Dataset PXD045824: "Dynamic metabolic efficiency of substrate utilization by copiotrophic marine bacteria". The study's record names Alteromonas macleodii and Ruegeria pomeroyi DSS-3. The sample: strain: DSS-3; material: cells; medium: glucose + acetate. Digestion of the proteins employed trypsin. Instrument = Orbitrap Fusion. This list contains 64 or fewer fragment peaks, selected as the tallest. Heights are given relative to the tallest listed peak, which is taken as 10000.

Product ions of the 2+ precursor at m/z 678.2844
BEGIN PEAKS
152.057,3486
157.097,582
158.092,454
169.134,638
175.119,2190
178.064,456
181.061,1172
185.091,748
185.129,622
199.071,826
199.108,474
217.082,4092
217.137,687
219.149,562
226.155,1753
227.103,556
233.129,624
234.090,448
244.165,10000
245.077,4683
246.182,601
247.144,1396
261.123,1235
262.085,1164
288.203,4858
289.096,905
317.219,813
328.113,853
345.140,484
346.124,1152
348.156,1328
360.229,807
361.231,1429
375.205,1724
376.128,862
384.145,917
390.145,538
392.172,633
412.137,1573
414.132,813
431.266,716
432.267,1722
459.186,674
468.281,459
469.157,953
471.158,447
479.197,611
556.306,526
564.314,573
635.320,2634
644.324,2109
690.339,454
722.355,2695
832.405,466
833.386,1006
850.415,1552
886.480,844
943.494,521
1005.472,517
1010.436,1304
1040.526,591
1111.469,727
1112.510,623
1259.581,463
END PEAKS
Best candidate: DETC(cam)QSPYMPK
Chance of being right: 99%
Modifications: carbamidomethylation on C4 | Molecular formula: C56H86N14O21S2 | Calculated monoisotopic mass: 1354.5533 Da | Precursor error: +0.7 ppm | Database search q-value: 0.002 | Source protein: Methanethiol oxidase (mtoX, Q5LKW0) | Residues: 25-35 | Precursor neutral mass: 1354.554 Da | Order not shown by the fragments: D1-E2, P7-Y8, P10-K11
Fragment matches: 244.165: y2, 375.205: y3, 635.320: y5, 722.355: y6, 850.415: y7, 1010.436: y8, 245.077: b2, 346.124: b3, 226.155: y2-H2O, 832.405: y7-H2O, 833.386: y7-NH3, 328.113: b3-H2O, 217.082: a2, 348.156: int. SPY, 376.128: int. C(cam)QS, 390.145: int. TC(cam)Q, 479.197: int. SPYM